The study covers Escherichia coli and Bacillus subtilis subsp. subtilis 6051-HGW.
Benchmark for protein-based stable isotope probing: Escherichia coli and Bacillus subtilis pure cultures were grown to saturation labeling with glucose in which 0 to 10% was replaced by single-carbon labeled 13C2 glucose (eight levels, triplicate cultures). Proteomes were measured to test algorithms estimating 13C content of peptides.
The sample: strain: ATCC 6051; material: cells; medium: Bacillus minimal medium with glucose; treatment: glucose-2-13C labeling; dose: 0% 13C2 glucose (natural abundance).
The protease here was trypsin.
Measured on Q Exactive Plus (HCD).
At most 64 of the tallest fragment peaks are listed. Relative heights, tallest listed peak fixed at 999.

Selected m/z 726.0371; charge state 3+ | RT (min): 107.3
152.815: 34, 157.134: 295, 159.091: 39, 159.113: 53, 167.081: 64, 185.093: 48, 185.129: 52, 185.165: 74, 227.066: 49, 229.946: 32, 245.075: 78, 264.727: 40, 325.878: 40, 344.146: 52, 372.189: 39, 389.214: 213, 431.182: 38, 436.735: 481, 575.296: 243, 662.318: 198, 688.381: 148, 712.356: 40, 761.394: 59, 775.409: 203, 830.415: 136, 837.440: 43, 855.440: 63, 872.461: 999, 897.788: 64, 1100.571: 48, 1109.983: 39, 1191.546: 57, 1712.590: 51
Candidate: AIFSNEVSVEDLPSLWNQK (0.99)
Modifications: none
Chemical formula: C98H150N24O32
Theoretical neutral mass: 2175.0848 Da
Precursor mass error: +2.1 ppm
Bonds covered: 10 of 18
Protein match: Carboxypeptidase 1 (ypwA, P50848)
Protein positions: 369-387
Protein's organism: Bacillus subtilis
Annotation:
- a2+, 157.134
- imm(W), 159.091
- internal-PS-H2O, 167.081
- internal-PS, 185.093
- b2+, 185.129
- internal-ED-H2O, 227.066
- internal-ED, 245.075
- internal-VED, 344.146
- y3-NH3+, 372.189
- y3+, 389.214
- y7++, 436.735
- y4+, 575.296
- b6+, 662.318
- y5+, 688.381
- b7+, 761.394
- y6+, 775.409
- b8-H2O+, 830.415
- y7-NH3+, 855.440
- y7+, 872.461
- y9+, 1100.571
- b11+, 1191.546